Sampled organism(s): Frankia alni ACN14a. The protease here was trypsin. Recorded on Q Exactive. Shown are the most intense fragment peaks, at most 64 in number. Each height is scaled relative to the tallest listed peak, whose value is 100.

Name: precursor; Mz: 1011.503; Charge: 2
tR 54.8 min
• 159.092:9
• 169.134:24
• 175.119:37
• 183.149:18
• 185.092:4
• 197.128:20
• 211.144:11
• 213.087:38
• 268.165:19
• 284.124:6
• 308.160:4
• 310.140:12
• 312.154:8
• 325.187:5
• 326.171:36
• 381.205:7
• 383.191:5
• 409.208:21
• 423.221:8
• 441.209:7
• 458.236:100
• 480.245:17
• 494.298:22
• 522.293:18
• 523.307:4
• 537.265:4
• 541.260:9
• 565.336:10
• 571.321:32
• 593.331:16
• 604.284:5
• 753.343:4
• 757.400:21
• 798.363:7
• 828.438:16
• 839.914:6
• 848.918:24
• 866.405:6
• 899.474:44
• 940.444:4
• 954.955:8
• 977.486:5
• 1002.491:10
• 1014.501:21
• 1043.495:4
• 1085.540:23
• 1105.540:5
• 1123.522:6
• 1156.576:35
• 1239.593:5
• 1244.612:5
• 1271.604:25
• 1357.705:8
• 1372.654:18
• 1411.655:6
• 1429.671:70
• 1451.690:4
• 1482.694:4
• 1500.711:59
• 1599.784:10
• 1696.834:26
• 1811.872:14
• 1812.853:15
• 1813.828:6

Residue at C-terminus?
Residue: arginine (R).

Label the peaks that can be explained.
  175.119 y1 +R
  458.236 y4 +PAD
  571.321 y5 +L
  757.400 y6 +W
  828.438 y7 +A
  899.474 y8 +A
  1014.501 y9 +D
  1085.540 y10 +A
  1156.576 y11 +A
  1271.604 y12 +D
  1372.654 y13 +T
  1429.671 y14 +G
  1500.711 y15 +A
  1599.784 y16 +V
  1696.834 y17 +P
  848.918 y17++
  1811.872 y18 +D
  954.955 y19++ +P
  211.144 b2 +LP
  326.171 b3 +D
  423.221 b4 +P
  522.293 b5 +V
  593.331 b6 +A
  1123.522 b12
  1451.690 b15 +AAW
  441.209 y4-NH3
  1411.655 y14-H2O
  1482.694 y15-H2O
  839.914 y17-H2O++
  308.160 b3-H2O
  183.149 a2
  494.298 a5
  565.336 a6
  1002.491 prec-H2O++
  169.134 int(PV-CO)
  185.092 int(PD-CO)
  197.128 int(PV)
  213.087 int(PD)
  268.165 int(PVA)
  284.124 int(PAD)
  310.140 int(PDP)
  312.154 int(DPV)
  325.187 int(PVAG)
  383.191 int(DPVA)
  409.208 int(PDPV)
  480.245 int(PDPVA)
  537.265 int(PDPVAG)
  541.260 int(PVAGTD)
  159.092 imm W

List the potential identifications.
LPDPVAGTDAADAAWLPADR
Chance of being right: 0.99
Not ruled out: n/a

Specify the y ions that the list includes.
y1, y4, y5, y6, y7, y8, y9, y10, y11, y12, y13, y14, y15, y16, y17, y18 and y19.

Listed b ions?
b2, b3, b4, b5, b6, b12 and b15.

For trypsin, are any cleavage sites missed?
It has none.

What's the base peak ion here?
The identity of the m/z 458.236 peak is y4: the last 4 residues (PADR), charge 1+.